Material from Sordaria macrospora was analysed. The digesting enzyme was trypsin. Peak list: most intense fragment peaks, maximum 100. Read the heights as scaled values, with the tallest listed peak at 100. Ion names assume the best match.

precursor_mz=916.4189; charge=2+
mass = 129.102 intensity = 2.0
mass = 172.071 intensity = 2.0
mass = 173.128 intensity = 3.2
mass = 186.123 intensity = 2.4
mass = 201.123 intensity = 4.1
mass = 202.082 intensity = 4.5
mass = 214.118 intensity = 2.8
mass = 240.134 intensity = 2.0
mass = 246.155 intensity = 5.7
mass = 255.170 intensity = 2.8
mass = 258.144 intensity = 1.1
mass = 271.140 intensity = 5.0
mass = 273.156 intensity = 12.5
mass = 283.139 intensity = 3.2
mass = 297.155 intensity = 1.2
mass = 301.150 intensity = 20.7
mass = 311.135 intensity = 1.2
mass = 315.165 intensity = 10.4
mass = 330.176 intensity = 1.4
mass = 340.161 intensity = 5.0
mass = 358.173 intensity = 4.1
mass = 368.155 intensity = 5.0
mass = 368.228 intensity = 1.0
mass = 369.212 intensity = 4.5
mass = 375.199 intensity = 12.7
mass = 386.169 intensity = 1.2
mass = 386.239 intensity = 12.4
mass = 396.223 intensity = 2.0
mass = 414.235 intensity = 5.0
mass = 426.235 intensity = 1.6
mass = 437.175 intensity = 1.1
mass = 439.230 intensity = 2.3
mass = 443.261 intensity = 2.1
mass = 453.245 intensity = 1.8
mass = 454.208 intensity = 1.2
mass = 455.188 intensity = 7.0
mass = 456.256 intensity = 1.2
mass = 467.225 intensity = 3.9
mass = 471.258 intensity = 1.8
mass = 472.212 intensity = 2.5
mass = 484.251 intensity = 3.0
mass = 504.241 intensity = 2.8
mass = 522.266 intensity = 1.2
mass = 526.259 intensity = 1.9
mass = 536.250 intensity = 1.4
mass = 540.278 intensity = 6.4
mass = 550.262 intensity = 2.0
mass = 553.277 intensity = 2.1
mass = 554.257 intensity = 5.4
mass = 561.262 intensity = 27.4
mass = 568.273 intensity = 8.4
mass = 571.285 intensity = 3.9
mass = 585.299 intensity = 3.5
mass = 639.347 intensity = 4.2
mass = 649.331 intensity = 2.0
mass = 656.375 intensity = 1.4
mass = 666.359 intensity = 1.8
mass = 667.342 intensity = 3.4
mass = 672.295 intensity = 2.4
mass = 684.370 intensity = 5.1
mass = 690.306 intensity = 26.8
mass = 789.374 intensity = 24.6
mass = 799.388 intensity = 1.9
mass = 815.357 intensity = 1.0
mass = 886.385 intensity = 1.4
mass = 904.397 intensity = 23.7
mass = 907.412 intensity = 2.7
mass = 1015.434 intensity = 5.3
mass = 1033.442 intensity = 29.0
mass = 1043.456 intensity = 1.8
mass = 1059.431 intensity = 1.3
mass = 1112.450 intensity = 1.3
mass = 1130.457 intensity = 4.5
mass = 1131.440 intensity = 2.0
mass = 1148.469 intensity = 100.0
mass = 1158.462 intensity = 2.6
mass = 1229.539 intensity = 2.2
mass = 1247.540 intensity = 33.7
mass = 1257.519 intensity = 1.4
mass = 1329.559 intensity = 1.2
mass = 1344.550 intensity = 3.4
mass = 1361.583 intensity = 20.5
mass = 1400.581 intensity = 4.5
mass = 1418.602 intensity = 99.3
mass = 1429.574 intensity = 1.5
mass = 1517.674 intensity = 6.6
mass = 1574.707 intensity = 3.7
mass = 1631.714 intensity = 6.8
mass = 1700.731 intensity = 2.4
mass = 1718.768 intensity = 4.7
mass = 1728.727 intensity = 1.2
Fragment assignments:
y2 +RA: 246.155
y3 +E: 375.199
y4 +E: 504.241
y5 +G: 561.262
y6 +E: 690.306
y7 +V: 789.374
y8 +D: 904.397
y9 +E: 1033.442
y10 +D: 1148.469
y11 +V: 1247.540
y12 +N: 1361.583
y13 +G: 1418.602
y14 +V: 1517.674
y15 +G: 1574.707
y16 +G: 1631.714
b2 +IS: 201.123
b3 +G: 258.144
b4 +G: 315.165
b5 +V: 414.235
b6 +G: 471.258
b7 +N: 585.299
b8 +V: 684.370
b9 +D: 799.388
b11 +ED: 1043.456
y3-NH3: 358.173
y6-H2O: 672.295
y8-H2O: 886.385
y9-H2O: 1015.434
y10-H2O: 1130.457
y10-NH3: 1131.440
y11-H2O: 1229.539
y12-NH3: 1344.550
y13-H2O: 1400.581
y17-H2O: 1700.731
b3-H2O: 240.134
b4-H2O: 297.155
b5-H2O: 396.223
b6-H2O: 453.245
b7-NH3: 568.273
b8-H2O: 666.359
b8-NH3: 667.342
a2: 173.128
a5: 386.239
a6: 443.261
a8: 656.375
p-H2O^2+: 907.412
int. GN: 172.071
int. NV-CO: 186.123
int. SGG: 202.082
int. NV: 214.118
int. VGN: 271.140
int. SGGV: 301.150
int. GNVD: 386.169
int. GEER: 472.212
Likeliest peptide: ISGGVGNVDEDVEGEERA (0.99)
Modifications: none; Elemental formula: C73H118N22O33; Calculated monoisotopic mass: 1830.8232 Da; Precursor mass error: +0.0 ppm; Share of listed intensity explained: 84%; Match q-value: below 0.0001; From protein: Ca2+-modulated nonselective cation channel polycystin (SMACR_04138, A0A8S8ZQ77); Location: 447-464; Protein's organism: Sordaria macrospora; Precursor neutral mass: 1830.823 Da